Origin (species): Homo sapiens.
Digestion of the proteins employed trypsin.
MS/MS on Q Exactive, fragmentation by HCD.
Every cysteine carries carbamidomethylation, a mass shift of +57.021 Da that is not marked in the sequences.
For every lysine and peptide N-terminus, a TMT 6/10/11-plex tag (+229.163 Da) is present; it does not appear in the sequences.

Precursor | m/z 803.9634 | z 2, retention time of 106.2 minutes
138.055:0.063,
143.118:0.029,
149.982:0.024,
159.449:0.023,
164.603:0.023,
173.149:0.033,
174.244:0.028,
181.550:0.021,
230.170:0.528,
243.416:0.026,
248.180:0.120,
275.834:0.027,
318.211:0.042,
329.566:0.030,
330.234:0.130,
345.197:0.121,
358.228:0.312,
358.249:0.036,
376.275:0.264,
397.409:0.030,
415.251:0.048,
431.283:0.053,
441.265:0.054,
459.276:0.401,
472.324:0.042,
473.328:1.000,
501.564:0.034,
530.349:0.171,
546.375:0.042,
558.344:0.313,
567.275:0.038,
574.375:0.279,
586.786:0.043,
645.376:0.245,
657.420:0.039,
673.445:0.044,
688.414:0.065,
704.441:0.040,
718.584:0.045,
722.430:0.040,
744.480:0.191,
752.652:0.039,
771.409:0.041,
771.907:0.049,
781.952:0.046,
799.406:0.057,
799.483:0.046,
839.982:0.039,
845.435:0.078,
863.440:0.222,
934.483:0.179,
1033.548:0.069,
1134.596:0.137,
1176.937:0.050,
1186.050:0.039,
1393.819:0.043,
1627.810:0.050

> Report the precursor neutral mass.
The calculation (m/z − 1.00728) × 2 returns 1605.912 Da.

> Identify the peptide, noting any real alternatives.
#1 QTVSW(diox)AVTPK [strong]

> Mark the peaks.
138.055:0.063 ?,
143.118:0.029 ?,
149.982:0.024 ?,
159.449:0.023 ?,
164.603:0.023 ?,
173.149:0.033 ?,
174.244:0.028 ?,
181.550:0.021 ?,
230.170:0.528 cleaved tag,
243.416:0.026 ?,
248.180:0.120 ?,
275.834:0.027 ?,
318.211:0.042 ?,
329.566:0.030 ?,
330.234:0.130 a1,
345.197:0.121 ?,
358.228:0.312 b1,
358.249:0.036 ?,
376.275:0.264 y1,
397.409:0.030 ?,
415.251:0.048 ?,
431.283:0.053 a2,
441.265:0.054 b2-H2O,
459.276:0.401 b2,
472.324:0.042 ?,
473.328:1.000 y2,
501.564:0.034 ?,
530.349:0.171 a3,
546.375:0.042 ?,
558.344:0.313 b3,
567.275:0.038 ?,
574.375:0.279 y3,
586.786:0.043 ?,
645.376:0.245 b4,
657.420:0.039 ?,
673.445:0.044 y4,
688.414:0.065 ?,
704.441:0.040 ?,
718.584:0.045 ?,
722.430:0.040 ?,
744.480:0.191 y5,
752.652:0.039 ?,
771.409:0.041 ?,
771.907:0.049 ?,
781.952:0.046 ?,
799.406:0.057 ?,
799.483:0.046 ?,
839.982:0.039 ?,
845.435:0.078 b5-H2O,
863.440:0.222 b5,
934.483:0.179 b6,
1033.548:0.069 b7,
1134.596:0.137 b8,
1176.937:0.050 ?,
1186.050:0.039 ?,
1393.819:0.043 ?,
1627.810:0.050 ?

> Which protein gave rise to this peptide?
Alpha-2-macroglobulin (A2M, P01023), residues 854 to 863; it is shared, with other genes numbering 1.